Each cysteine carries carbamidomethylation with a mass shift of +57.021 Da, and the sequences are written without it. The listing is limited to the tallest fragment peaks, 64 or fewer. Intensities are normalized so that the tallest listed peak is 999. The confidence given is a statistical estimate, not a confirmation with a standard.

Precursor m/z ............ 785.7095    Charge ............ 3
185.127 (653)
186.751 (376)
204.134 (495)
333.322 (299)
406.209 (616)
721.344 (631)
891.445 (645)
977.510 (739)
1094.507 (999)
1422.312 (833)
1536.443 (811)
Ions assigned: 185.127 is b2, 204.134 is y2, 406.209 is y4, 721.344 is y7, 891.445 is y9
Best candidate: ALAVQCVVFNCSDGLDSIAMGK [0.60]
Observed mass: 2354.107 Da

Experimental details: Sample conditions: organism: Lepyronia quadrangularis; material: spermatostyles (pooled from several males); extract: SDS-PAGE gel slice, in-gel tryptic digest; fraction: gel slice 1. Digestion: trypsin. The data come from Orbitrap Fusion Lumos.